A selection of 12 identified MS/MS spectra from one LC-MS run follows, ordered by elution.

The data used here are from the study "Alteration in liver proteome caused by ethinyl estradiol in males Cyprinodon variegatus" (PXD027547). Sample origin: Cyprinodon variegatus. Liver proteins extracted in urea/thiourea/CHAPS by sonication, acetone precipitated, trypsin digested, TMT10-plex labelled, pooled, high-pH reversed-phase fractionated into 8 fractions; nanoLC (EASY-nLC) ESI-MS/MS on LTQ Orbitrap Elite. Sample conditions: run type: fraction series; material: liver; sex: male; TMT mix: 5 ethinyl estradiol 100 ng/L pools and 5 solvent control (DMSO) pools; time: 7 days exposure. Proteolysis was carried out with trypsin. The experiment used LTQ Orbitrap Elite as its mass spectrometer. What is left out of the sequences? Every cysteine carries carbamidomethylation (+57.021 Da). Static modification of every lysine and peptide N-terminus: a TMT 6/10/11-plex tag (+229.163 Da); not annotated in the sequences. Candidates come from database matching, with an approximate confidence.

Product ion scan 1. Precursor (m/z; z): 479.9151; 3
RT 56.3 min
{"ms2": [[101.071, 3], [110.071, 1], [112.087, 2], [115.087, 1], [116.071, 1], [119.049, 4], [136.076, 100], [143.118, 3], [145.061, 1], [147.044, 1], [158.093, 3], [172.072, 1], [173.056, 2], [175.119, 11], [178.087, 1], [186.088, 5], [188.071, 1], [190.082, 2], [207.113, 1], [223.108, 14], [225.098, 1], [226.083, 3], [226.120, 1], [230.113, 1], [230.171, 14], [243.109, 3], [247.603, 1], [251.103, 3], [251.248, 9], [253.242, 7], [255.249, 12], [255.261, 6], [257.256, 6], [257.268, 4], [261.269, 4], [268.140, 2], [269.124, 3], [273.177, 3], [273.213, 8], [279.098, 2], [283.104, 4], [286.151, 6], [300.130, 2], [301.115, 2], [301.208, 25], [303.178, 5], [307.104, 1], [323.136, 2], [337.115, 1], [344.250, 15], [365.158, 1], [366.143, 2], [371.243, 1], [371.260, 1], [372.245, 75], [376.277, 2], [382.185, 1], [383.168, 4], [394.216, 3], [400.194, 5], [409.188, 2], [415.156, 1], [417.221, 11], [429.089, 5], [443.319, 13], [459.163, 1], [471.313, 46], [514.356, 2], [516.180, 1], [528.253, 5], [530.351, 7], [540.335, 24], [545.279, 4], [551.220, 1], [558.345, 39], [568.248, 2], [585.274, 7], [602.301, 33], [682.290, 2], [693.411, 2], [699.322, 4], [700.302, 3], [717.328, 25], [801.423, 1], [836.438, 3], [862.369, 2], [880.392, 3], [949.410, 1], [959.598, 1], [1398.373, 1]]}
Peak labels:
Imm-Q 101.071
Imm-R-NH3 112.087
Imm-Y 136.076
internal DG-CO 145.061
y1-NH3 158.093
internal DG 173.056
y1 175.119
internal GQ 186.088
internal SY-CO 223.108
tag ion 230.171
internal QN 243.109
internal SY 251.103
a1 273.213
internal YD 279.098
y2-NH3 286.151
internal GQN 300.130
internal DGQ 301.115
b1 301.208
y2 303.178
a2 344.250
b2 372.245
y3-NH3 400.194
internal DGQN 415.156
y3 417.221
a3 443.319
b3 471.313
y4-NH3 528.253
a4 530.351
b4-H2O 540.335
y4 545.279
b4 558.345
y5-NH3 585.274
y5 602.301
y6-H2O 699.322
y6-NH3 700.302
y6 717.328
b6 836.438
y7 880.392
y8-H2O 949.410
Interpretation: AAVSYDGQNQR
Assignment confidence: confident
PTMs: only the fixed ones | Explained intensity: 80% | Species: Cyprinodon variegatus

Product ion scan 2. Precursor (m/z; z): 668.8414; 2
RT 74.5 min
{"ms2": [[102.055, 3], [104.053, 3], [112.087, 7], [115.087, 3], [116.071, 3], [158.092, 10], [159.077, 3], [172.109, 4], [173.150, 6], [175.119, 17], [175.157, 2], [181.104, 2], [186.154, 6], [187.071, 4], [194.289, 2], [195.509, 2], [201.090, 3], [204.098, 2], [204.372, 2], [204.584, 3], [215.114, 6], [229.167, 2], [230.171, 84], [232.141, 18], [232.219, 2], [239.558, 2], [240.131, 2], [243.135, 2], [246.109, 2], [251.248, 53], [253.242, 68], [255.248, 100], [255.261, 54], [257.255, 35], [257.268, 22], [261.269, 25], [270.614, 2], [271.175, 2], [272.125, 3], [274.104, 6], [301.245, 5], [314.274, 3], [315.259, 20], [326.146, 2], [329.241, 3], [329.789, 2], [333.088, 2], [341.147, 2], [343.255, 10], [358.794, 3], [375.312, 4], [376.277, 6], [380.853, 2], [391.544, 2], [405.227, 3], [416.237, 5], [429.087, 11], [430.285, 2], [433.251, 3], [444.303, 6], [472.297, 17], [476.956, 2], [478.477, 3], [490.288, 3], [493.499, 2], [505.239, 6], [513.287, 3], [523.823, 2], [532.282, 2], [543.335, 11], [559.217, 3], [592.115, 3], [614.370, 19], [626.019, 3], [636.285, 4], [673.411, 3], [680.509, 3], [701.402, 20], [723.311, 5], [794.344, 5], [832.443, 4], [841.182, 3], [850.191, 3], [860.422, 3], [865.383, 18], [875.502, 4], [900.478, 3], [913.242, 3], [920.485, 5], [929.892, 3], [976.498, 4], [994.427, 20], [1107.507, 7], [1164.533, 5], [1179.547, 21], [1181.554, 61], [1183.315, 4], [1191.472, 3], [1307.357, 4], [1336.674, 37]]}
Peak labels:
Imm-E 102.055
Imm-M 104.053
Imm-R-NH3 112.087
y1-NH3 158.092
y1 175.119
y2-NH3 215.114
tag ion 230.171
y2 232.141
internal EAA 272.125
internal SGE 274.104
a1 315.259
b1 343.255
a2 444.303
b2 472.297
y5 505.239
b3 543.335
b4 614.370
a5 673.411
b5 701.402
y7 723.311
y8 794.344
b6 832.443
y9 865.383
b8 976.498
y10 994.427
precursor 1336.674
Interpretation: IEAASMSGEGR
Assignment confidence: confident
PTMs: only the fixed ones | Explained intensity: 36%

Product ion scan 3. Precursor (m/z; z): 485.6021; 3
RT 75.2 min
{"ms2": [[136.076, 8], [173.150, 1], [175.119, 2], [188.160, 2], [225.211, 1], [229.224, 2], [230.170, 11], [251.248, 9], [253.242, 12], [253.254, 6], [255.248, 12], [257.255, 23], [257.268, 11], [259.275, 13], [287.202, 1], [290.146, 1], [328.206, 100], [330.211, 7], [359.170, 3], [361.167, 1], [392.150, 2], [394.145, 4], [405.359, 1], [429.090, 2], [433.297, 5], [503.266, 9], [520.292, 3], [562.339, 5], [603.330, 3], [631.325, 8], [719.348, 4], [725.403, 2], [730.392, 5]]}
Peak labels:
Imm-Y 136.076
tag ion 230.170
y2 433.297
b3 503.266
y3 562.339
a4 603.330
b4 631.325
y4 725.403
b5 730.392
Interpretation: SADQVYEGK
Assignment confidence: probable
PTMs: only the fixed ones | Explained intensity: 20%

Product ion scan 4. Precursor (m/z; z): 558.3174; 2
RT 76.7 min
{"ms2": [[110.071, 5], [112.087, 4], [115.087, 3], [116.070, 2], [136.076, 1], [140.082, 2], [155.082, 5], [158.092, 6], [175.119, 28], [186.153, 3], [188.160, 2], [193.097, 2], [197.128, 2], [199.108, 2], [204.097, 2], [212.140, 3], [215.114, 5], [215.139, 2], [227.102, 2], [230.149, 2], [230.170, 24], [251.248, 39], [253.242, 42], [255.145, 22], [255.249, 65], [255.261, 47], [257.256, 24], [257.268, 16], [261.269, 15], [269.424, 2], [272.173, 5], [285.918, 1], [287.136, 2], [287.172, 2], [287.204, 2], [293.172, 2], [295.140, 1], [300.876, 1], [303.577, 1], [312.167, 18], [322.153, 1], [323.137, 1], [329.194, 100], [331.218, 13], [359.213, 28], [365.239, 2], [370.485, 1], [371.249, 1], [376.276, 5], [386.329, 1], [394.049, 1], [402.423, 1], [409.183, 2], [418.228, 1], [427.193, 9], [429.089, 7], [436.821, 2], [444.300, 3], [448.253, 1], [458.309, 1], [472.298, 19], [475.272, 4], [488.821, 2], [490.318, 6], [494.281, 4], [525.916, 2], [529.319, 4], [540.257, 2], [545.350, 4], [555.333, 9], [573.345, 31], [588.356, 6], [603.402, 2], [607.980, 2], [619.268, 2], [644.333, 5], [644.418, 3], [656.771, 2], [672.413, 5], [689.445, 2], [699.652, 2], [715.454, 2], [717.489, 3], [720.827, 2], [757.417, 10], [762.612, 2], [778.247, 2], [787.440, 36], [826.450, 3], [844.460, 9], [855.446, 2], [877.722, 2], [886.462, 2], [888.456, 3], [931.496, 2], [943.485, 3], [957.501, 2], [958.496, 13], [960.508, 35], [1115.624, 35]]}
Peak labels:
Imm-R-NH3 112.087
internal GP 155.082
y1-NH3 158.092
y1 175.119
internal LT-H2O 197.128
internal LT 215.139
tag ion 230.170
y2-NH3 255.145
y2 272.173
y3-NH3 312.167
y3 329.194
a1 331.218
b1 359.213
y4-NH3 427.193
a2 444.300
b2 472.298
a3 545.350
b3-H2O 555.333
b3 573.345
y6 644.333
a4 644.418
b4 672.413
y7 757.417
b5 787.440
b6-H2O 826.450
b6 844.460
precursor 1115.624
Interpretation: ELTVDGPR
Assignment confidence: confident
PTMs: only the fixed ones | Explained intensity: 50% | Species: Cyprinodon variegatus

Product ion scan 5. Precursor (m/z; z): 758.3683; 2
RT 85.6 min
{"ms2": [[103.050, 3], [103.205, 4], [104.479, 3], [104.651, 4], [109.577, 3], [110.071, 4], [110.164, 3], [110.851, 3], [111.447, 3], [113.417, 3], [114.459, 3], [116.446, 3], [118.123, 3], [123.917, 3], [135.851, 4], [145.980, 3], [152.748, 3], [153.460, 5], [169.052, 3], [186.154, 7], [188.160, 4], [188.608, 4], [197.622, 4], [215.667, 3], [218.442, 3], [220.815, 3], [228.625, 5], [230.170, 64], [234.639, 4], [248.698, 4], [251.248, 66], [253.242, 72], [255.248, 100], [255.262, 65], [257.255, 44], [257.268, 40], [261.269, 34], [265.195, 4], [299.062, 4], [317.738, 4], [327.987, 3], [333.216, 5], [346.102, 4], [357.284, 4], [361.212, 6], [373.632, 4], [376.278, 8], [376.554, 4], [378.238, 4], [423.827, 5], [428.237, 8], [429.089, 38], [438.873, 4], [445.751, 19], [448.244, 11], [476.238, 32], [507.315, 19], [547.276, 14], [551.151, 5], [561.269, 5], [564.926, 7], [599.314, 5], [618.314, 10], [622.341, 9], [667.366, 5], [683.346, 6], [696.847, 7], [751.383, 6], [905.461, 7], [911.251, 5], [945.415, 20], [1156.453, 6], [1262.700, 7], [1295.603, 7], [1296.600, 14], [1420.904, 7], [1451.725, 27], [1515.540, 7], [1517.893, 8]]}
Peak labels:
tag ion 230.170
a1 333.216
b1 361.212
y1 376.278
a2 448.244
b2 476.238
y2 507.315
b3 547.276
b4 618.314
y3 622.341
y4 751.383
y6-CH4SO 905.461
b7-CH4SO 945.415
Interpretation: MDAAM[+15.9949]EDMK
Assignment confidence: probable
PTMs: oxidation on M5 | Explained intensity: 22%

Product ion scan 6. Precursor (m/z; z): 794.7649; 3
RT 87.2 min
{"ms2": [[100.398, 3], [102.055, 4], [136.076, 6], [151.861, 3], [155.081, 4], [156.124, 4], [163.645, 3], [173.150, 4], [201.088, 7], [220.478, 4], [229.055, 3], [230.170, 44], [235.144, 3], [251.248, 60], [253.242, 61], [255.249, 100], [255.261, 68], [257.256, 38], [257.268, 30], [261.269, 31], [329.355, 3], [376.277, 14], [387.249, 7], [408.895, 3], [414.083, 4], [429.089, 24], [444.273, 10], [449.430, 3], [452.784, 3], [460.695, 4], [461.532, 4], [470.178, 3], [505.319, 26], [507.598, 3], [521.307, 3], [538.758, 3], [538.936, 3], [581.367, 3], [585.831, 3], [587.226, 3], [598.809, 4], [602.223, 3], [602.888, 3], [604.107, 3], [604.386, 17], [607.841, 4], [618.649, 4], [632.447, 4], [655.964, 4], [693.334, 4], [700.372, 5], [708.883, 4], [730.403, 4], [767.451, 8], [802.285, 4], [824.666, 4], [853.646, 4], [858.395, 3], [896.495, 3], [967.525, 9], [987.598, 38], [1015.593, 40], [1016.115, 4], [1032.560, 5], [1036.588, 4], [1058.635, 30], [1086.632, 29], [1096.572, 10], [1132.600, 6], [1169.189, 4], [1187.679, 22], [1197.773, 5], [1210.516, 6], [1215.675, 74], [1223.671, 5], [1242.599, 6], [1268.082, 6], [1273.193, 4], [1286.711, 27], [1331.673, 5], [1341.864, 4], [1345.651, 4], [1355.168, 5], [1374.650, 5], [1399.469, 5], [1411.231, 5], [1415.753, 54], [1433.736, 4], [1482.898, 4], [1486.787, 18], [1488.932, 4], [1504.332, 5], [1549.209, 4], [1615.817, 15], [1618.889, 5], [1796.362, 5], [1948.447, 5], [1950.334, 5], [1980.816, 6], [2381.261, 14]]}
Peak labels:
Imm-E 102.055
Imm-Y 136.076
tag ion 230.170
y1 376.277
b3^2+ 387.249
b4^2+ 444.273
y2 505.319
y3 604.386
y4 767.451
y5 896.495
y6 967.525
a5 987.598
b5 1015.593
a6 1058.635
b6 1086.632
y7 1096.572
a7 1187.679
b7 1215.675
b8 1286.711
b9 1415.753
b10 1486.787
b11 1615.817
Interpretation: GKENQAEAEAEYVEK
Assignment confidence: confident
PTMs: only the fixed ones | Explained intensity: 42% | Species: Cyprinodon variegatus

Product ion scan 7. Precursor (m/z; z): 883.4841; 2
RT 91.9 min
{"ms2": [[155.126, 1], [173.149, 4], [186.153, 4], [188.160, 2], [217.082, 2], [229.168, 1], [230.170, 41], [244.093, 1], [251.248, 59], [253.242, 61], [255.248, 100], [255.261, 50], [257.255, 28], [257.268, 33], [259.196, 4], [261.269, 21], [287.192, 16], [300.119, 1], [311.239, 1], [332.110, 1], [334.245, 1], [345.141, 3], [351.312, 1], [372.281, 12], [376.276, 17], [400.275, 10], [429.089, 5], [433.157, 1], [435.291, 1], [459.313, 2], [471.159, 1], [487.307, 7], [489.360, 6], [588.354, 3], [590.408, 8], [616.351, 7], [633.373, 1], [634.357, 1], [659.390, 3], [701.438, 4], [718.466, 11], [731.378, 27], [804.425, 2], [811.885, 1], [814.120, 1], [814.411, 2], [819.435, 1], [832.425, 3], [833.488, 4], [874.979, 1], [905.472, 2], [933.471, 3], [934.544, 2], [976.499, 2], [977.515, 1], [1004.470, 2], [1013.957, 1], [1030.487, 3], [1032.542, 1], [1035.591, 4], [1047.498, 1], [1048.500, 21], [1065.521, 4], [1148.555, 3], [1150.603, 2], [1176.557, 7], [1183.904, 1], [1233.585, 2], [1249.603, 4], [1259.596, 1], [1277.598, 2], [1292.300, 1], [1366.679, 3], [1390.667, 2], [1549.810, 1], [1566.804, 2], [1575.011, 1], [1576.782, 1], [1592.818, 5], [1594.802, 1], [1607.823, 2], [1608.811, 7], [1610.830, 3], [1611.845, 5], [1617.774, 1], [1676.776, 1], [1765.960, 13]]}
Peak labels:
tag ion 230.170
a1 259.196
b1 287.192
internal SED 332.110
internal TDQ 345.141
a2 372.281
y1 376.276
b2 400.275
internal SEDT 433.157
a3 459.313
b3 487.307
y2 489.360
a4 588.354
y3 590.408
b4 616.351
y4-NH3 701.438
y4 718.466
b5 731.378
a6 804.425
b6-H2O 814.411
b6 832.425
y5 833.488
a7 905.472
b7 933.471
y6 934.544
b8-H2O 1030.487
y7 1035.591
b8 1048.500
b9 1176.557
a10 1249.603
b10-H2O 1259.596
b10 1277.598
y10 1366.679
precursor 1765.960
Interpretation: GLSEDTTDQTLK
Assignment confidence: confident
PTMs: only the fixed ones | Explained intensity: 37% | Species: Cyprinodon variegatus

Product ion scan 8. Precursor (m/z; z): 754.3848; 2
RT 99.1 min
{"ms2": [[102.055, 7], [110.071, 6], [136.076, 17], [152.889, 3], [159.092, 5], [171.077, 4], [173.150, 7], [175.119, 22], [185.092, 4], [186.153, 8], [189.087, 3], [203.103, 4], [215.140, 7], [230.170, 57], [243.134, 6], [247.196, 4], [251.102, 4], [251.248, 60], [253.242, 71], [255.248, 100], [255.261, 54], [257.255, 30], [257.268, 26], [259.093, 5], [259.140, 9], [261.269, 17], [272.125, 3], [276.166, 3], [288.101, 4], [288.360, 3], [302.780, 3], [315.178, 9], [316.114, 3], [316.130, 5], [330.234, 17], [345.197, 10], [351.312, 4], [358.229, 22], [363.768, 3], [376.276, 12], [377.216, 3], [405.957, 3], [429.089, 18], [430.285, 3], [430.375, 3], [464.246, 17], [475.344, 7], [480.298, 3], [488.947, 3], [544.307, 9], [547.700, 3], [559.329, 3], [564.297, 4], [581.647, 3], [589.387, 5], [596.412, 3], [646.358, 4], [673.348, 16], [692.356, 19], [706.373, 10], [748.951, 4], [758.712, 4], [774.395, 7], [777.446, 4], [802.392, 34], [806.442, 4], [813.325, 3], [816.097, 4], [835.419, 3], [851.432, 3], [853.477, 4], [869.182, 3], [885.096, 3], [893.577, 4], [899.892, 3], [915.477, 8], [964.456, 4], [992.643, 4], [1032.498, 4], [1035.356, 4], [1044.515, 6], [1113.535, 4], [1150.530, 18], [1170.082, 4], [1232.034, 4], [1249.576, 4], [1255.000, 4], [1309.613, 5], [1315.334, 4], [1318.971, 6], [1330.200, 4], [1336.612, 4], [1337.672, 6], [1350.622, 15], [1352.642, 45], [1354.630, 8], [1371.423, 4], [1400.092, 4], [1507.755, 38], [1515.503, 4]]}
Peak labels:
Imm-E 102.055
Imm-W 159.092
y1 175.119
tag ion 230.170
y2-NH3 259.140
y2 276.166
a1 330.234
b1 358.229
y3 377.216
y4 464.246
b2 544.307
b3 673.348
y6 706.373
a4 774.395
b4 802.392
y7 835.419
b5 915.477
y8 964.456
b6 1044.515
b7-H2O 1113.535
y9 1150.530
precursor 1507.755
Interpretation: QWEELESTTR
Assignment confidence: confident
PTMs: only the fixed ones | Explained intensity: 30% | Species: Cyprinodon variegatus

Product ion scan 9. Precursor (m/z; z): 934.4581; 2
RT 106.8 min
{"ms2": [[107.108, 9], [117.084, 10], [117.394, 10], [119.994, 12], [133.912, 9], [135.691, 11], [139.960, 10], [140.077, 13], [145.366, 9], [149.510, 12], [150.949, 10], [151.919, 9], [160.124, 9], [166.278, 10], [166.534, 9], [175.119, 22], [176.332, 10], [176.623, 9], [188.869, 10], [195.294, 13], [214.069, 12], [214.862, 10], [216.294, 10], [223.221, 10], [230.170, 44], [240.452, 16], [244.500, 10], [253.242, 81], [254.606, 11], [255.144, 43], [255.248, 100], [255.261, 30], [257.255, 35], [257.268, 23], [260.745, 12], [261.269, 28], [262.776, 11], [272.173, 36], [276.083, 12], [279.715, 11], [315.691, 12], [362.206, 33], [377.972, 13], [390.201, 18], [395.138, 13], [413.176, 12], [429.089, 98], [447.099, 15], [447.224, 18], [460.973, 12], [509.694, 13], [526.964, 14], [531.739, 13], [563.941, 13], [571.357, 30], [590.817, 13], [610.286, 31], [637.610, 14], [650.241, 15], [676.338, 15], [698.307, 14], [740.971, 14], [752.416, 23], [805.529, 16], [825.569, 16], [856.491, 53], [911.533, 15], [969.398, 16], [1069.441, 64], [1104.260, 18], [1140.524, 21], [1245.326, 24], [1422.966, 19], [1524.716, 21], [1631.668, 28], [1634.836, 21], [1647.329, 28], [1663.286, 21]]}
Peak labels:
y1 175.119
tag ion 230.170
y2-NH3 255.144
y2 272.173
a1 362.206
b1 390.201
b2 447.224
y5 571.357
b3 610.286
y8 856.491
b8 1069.441
Interpretation: CGYTGEDGVEISVPR
Assignment confidence: confident
PTMs: only the fixed ones | Explained intensity: 24% | Species: Cyprinodon variegatus

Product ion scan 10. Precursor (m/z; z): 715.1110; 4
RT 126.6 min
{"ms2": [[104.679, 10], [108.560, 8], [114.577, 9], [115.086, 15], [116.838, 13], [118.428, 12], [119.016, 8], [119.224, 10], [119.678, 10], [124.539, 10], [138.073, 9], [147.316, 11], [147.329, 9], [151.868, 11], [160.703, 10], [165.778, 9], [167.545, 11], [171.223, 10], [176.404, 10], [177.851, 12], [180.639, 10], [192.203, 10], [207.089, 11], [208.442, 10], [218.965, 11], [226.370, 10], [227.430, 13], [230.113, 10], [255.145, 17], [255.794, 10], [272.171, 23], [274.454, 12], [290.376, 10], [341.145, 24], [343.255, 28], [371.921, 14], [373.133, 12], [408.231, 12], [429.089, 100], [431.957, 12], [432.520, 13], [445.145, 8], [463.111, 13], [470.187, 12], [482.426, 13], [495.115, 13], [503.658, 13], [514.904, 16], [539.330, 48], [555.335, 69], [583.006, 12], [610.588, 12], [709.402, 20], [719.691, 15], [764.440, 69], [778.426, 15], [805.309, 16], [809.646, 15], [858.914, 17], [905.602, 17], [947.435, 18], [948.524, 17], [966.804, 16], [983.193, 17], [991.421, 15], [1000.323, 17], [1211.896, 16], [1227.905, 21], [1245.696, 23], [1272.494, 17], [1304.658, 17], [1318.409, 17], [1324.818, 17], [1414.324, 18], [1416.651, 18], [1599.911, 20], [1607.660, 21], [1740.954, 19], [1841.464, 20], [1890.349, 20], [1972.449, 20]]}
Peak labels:
y2-NH3 255.145
y2 272.171
internal PDQ 341.145
b1 343.255
internal DQE 373.133
internal PDQE 470.187
y5 539.330
b3 555.335
b5 709.402
y7 764.440
b6-H2O 778.426
y12 1304.658
Interpretation: LPDPGSAGDQADSLPDQEAPQPGLPR
Assignment confidence: probable
PTMs: only the fixed ones | Explained intensity: 26%

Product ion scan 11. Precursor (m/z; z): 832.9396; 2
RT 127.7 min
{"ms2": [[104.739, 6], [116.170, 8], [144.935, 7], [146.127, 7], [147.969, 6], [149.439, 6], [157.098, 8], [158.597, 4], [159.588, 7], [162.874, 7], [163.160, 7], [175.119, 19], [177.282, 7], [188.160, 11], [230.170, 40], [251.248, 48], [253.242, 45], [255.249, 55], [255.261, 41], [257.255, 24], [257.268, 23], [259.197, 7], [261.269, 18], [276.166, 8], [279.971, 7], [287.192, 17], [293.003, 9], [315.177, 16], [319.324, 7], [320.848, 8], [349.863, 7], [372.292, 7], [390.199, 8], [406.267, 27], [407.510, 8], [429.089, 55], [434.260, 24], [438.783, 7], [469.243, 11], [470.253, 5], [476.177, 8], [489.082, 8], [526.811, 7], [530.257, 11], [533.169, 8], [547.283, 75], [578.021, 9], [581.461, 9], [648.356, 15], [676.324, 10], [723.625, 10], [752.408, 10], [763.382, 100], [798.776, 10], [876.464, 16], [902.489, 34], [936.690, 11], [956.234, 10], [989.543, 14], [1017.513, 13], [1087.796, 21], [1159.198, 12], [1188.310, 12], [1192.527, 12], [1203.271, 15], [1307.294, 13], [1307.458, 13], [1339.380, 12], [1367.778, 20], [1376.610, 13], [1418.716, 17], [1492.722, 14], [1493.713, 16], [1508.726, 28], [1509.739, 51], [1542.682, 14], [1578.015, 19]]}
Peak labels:
y1 175.119
tag ion 230.170
a1 259.197
y2 276.166
b1 287.192
a2 406.267
b2 434.260
y5-NH3 530.257
y5 547.283
b4 648.356
y6 676.324
b5 763.382
b6 876.464
y8 902.489
b7 989.543
y9 1017.513
Interpretation: GFVDDIIEPSSTR
Assignment confidence: confident
PTMs: only the fixed ones | Explained intensity: 32% | Species: Cyprinodon variegatus

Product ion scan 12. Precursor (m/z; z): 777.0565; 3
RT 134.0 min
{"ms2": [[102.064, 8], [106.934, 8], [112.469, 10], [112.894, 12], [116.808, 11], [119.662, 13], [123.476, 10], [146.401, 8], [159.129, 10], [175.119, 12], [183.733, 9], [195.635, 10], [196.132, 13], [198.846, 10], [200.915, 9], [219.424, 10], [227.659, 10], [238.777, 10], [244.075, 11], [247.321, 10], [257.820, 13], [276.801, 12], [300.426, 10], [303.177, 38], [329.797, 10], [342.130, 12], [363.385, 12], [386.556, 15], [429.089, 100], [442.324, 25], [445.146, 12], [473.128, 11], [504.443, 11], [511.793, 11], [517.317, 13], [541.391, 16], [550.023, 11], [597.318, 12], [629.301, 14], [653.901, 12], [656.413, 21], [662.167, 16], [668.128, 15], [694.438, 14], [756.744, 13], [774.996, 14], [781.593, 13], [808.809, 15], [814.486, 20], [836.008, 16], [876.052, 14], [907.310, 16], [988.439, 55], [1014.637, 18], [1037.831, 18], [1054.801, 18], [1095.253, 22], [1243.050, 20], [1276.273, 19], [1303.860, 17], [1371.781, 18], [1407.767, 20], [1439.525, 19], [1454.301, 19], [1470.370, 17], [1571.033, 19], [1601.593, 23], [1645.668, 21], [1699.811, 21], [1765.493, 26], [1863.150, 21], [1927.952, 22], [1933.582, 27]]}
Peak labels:
y1 175.119
y2 303.177
b2 442.324
b3 541.391
y5 629.301
b4 656.413
b6 814.486
y8 988.439
Interpretation: LVVDGTPEDSVPFDNPDQR
Assignment confidence: probable
PTMs: only the fixed ones | Explained intensity: 16% | Species: Cyprinodon variegatus